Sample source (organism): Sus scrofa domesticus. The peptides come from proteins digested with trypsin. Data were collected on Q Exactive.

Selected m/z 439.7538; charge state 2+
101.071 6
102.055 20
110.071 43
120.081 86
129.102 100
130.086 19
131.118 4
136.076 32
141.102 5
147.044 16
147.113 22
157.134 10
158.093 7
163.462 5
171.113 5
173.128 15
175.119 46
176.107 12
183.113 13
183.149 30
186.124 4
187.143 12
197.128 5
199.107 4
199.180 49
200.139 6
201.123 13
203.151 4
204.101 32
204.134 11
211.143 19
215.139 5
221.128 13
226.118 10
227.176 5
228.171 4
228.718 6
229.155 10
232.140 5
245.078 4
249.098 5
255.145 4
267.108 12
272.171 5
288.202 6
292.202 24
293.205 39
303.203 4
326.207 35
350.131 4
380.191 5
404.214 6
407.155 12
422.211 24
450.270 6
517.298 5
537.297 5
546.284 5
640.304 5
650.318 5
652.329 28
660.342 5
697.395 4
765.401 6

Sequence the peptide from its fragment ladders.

A precursor at m/z 439.7538 with charge 2+ means a neutral mass of 877.493 Da.

Start at 19.018 (water plus a proton) and follow the y series from the C-terminus:
y1 147.113: +128.095 = K
y ion 303.203: +156.090 = a gap that could be R, or G + V
y ion 450.270: +147.067 = F
y ion 537.297: +87.027 = S
y ion 652.329: +115.032 = D
y ion 765.401: +113.072 = L/I
From the end of the y ladder to the whole peptide (MH+): 113.10 = L/I

Result: LLDSF[gap 156.090]K, incomplete where a mass is shown. Mass does not tell L from I, so L stands for either.

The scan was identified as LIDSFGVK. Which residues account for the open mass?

- GV: calculated 156.090, observed 156.090
Calculated mass 877.491 Da; observed 877.493 Da.

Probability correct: 99%
Peak annotations: 120.081 imm. F | 129.102 y1-H2O | 130.086 y1-NH3 | 147.113 y1 | 199.180 a2 | 227.176 b2 | 228.171 y2-H2O | 229.155 y2-NH3 | 303.203 y3 | 350.131 int DSF | 407.155 int DSFG | 450.270 y4 | 537.297 y5 | 652.329 y6 | 765.401 y7